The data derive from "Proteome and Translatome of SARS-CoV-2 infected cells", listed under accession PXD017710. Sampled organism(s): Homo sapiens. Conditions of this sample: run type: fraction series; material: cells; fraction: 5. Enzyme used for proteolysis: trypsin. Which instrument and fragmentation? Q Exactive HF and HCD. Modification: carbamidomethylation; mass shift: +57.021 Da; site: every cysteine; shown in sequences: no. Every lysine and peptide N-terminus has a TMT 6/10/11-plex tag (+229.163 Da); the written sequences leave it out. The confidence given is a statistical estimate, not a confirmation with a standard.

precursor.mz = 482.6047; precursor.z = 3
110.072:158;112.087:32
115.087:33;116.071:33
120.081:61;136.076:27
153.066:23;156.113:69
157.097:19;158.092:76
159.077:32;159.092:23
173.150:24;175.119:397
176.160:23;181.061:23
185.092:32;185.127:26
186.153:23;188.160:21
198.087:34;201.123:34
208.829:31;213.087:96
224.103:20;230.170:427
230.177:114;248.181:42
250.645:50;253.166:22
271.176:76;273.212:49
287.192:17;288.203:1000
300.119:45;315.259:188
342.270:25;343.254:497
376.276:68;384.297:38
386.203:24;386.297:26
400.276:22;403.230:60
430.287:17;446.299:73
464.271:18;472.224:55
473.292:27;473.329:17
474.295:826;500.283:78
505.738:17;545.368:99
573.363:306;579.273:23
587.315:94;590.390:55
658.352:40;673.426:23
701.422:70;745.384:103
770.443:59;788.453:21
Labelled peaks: 112.087 R-NH3 immonium, 157.097 int SP-CO, 158.092 y1-NH3+, 159.077 int SA, 175.119 y1+, 185.092 int SP, 213.087 int PD, 230.170 intact tag, 250.645 y4++, 271.176 y2-NH3+, 288.203 y2+, 300.119 int SPD, 315.259 a1+, 343.254 b1+, 386.203 y3-NH3+, 403.230 y3+, 446.299 a2+, 474.295 b2+, 500.283 y4+, 545.368 a3+, 573.363 b3+, 587.315 y5+, 658.352 y6+, 673.426 a4+, 701.422 b4+, 745.384 y7+, 770.443 b5-H2O+, 788.453 b5+
What it could be:
#1 IMVQSASPDIR	99%
Chemical formula: C59[13C]4H109N16[15N]O19S | Share of listed intensity explained: 78% | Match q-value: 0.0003 | Neutral mass: 1444.792 Da